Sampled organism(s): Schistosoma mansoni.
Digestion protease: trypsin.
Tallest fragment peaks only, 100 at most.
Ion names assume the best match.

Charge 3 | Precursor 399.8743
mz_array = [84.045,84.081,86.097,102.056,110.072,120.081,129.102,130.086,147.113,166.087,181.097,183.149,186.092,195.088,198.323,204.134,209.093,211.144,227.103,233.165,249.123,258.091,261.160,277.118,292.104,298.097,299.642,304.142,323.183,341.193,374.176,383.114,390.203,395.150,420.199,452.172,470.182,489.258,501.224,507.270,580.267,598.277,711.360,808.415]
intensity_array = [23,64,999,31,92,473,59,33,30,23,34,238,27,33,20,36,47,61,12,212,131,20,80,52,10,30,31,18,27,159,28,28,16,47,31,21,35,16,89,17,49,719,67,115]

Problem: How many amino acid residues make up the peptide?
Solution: The peptide has 10 residues.

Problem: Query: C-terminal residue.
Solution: Lysine, symbol K.

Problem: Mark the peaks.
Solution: 147.11 [y1]; 204.13 [y2]; 341.19 [y3]; 501.22 [y4]; 598.28 [y5]; 299.64 [y5++]; 711.36 [y6]; 808.42 [y7]; 261.16 [b2]; 390.20 [b3]; 129.10 [y1-H2O]; 130.09 [y1-NH3]; 323.18 [y3-H2O]; 233.17 [a2]; 183.15 [internal-PL-CO]; 195.09 [internal-HG]; 209.09 [internal-EP-H2O]; 211.14 [internal-PL]; 227.10 [internal-EP]; 249.12 [internal-FE-CO]; 258.09 [internal-PC[Carbamidomethyl]]; 277.12 [internal-FE]; 298.10 [internal-C[Carbamidomethyl]H]; 395.15 [internal-PC[Carbamidomethyl]H]; 452.17 [internal-PC[Carbamidomethyl]HG]; 84.05 [Imm-E-H2O]; 84.08 [Imm-K-NH3]; 86.10 [Imm-L/I]; 102.06 [Imm-E]; 110.07 [Imm-H]; 120.08 [Imm-F]

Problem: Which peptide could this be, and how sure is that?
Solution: IFEPLPC[Carbamidomethyl]HGK, probability 0.99

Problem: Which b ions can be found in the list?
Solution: b2 and b3.